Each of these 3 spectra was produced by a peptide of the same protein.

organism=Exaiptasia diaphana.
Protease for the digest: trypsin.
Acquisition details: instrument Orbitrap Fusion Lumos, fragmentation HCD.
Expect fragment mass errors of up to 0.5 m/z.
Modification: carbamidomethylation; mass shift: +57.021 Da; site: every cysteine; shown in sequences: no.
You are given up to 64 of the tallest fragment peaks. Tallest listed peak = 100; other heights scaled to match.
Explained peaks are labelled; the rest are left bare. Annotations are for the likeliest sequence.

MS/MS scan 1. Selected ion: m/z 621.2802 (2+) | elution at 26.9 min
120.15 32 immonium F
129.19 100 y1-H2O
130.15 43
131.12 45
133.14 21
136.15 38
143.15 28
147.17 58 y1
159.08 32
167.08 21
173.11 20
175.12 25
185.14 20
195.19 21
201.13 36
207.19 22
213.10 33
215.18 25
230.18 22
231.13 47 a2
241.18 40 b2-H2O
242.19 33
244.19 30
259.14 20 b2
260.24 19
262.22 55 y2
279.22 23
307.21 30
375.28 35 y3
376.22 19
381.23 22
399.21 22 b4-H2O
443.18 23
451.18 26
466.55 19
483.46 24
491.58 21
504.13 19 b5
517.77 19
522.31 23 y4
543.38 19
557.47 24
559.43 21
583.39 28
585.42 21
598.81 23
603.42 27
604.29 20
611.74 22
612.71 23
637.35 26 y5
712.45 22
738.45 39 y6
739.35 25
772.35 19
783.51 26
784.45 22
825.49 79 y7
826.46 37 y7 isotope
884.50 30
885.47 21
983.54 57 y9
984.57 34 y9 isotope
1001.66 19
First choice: EEGTSTDFIDK [high]

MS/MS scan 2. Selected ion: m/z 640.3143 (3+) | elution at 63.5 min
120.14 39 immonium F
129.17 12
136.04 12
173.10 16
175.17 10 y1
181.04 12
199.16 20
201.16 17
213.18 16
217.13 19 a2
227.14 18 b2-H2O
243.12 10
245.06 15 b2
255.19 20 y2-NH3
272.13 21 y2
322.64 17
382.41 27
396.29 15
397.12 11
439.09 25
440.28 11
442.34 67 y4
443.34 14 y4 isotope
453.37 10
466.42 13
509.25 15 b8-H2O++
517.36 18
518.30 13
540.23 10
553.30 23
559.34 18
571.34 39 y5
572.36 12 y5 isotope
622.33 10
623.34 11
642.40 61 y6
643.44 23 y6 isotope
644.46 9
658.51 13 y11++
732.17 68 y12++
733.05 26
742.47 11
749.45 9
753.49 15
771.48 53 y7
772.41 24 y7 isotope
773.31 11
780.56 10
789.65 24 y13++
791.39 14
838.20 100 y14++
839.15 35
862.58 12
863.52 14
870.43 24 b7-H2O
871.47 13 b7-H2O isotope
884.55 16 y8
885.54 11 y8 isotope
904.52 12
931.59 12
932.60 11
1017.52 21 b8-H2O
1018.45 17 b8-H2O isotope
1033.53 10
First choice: EDPDFRQFLEAEGLPR [high]

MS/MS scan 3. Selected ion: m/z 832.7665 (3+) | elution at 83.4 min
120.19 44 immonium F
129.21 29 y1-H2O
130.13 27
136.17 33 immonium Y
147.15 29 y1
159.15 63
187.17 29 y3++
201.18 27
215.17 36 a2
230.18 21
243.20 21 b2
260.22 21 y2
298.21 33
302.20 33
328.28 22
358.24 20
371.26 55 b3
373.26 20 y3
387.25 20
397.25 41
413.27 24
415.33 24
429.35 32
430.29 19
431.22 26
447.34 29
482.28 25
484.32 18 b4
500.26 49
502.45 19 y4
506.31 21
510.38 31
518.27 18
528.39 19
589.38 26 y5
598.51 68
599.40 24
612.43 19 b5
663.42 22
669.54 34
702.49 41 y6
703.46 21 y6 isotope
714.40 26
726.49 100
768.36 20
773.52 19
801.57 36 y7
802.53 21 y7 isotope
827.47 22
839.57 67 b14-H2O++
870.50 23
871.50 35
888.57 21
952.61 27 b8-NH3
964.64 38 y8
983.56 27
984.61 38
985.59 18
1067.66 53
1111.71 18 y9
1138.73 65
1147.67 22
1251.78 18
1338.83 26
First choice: IEQLQTQQAETDFYVLSELLK [high]

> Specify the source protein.
Sorting nexin-2 (A0A913Y7U5).

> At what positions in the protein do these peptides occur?
EEGTSTDFIDK (184-194), EDPDFRQFLEAEGLPR (214-229), IEQLQTQQAETDFYVLSELLK (334-354).

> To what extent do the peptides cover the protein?
10% of the protein: 48 of 479 residues.